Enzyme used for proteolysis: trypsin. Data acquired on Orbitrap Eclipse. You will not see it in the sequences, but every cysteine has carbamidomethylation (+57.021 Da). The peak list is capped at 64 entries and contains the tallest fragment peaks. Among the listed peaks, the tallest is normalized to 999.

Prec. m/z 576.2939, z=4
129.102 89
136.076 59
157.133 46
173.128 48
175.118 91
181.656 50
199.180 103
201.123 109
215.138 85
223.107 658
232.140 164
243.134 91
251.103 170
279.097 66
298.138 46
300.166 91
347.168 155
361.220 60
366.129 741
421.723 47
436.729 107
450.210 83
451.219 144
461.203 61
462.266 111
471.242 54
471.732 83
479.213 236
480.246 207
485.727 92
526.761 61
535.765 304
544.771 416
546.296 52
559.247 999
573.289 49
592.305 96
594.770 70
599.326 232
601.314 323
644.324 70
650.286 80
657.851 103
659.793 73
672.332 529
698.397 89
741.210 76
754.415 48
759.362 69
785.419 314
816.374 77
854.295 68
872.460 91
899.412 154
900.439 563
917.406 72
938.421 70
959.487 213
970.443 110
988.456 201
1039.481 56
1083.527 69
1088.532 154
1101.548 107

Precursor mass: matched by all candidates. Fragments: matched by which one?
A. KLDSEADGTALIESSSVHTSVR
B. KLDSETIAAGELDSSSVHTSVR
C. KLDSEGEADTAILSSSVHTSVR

A (KLDSEADGTALIESSSVHTSVR).

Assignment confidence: 99%
Peak assignments: y1 at 175.118 | y3 at 361.220 | y4 at 462.266 | y5 at 599.326 | y5(2+) at 300.166 | y6 at 698.397 | y7 at 785.419 | y8 at 872.460 | y8(2+) at 436.729 | y9 at 959.487 | y9(2+) at 480.246 | y10 at 1088.532 | y10(2+) at 544.771 | y11(2+) at 601.314 | y12(2+) at 657.851 | b5 at 573.289 | b6 at 644.324 | b7 at 759.362 | b8 at 816.374 | b9 at 917.406 | b10 at 988.456 | b11 at 1101.548 | b13(2+) at 672.332 | y9-H2O(2+) at 471.242 | y9-NH3(2+) at 471.732 | y10-H2O(2+) at 535.765 | y11-H2O(2+) at 592.305 | b9-H2O at 899.412 | b9-H2O(2+) at 450.210 | b10-H2O at 970.443 | b10-H2O(2+) at 485.727 | b11-H2O at 1083.527 | internal-IE-CO at 215.138 | internal-IE at 243.134
Looks chimeric with: SYDILPDDGR (2+, m/z 575.77): y2 at 232.140 | b2 at 251.103 | y3 at 347.168 | b3 at 366.129 | b4 at 479.213 | y5 at 559.247 | y8 at 900.439